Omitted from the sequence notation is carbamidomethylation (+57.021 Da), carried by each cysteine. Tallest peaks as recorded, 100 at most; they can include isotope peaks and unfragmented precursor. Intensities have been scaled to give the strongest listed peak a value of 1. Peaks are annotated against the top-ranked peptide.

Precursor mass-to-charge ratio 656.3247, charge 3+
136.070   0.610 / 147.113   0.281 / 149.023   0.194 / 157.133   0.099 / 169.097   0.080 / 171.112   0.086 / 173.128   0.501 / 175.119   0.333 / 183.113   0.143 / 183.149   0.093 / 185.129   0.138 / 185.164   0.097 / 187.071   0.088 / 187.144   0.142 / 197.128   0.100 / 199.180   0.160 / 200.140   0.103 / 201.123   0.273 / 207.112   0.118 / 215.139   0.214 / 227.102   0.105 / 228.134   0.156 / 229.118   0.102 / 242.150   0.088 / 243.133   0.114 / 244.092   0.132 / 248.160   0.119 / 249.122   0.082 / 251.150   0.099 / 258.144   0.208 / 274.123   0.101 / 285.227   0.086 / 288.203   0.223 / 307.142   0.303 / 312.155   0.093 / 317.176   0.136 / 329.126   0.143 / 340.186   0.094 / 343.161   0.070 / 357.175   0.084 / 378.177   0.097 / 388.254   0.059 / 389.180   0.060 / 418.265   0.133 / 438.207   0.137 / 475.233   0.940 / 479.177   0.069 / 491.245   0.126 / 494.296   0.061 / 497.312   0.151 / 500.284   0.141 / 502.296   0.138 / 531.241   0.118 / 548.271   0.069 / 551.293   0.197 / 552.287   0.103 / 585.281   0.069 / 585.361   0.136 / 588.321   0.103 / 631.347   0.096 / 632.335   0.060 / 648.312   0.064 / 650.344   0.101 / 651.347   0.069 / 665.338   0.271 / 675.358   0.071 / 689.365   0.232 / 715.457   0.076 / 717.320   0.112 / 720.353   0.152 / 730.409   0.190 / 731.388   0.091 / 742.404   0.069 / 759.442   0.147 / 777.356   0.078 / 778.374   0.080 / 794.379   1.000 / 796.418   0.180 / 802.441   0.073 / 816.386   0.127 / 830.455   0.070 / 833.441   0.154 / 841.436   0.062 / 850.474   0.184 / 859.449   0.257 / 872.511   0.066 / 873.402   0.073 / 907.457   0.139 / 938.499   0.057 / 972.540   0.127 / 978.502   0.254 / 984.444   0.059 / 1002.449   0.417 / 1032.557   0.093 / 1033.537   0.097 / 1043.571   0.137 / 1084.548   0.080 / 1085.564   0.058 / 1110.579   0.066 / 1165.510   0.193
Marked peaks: 147.113 y(1) +K, 307.142 y(2) +C, 378.177 y(3) +A, 475.233 y(4) +P, 588.321 y(5) +L, 689.365 y(6) +T, 802.441 y(7) +L, 717.320 b(6), 816.386 b(7) +V, 873.402 b(8) +G, 1002.449 b(9) +E, 1165.510 b(10) +Y, 169.097 b(2)-NH3, 984.444 b(9)-H2O, 329.126 PAC internal
Peptide call: KGWTDEVGEYLTLPACK
Probability: 99%
Also possible: -
Modified residues: only the fixed ones
Theoretical neutral mass: 1965.9506 Da
Explained intensity: 21%
Bond coverage: 11 of 16
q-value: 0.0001
Taxon: Schistosoma mansoni
Precursor neutral mass: 1965.952 Da
Stretches of unproven order: K1-E6

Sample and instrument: organism=Schistosoma mansoni. Conditions of this sample: material: male head; time: adult, 45 days after mouse infection; sex: male. The peptides come from proteins digested with trypsin.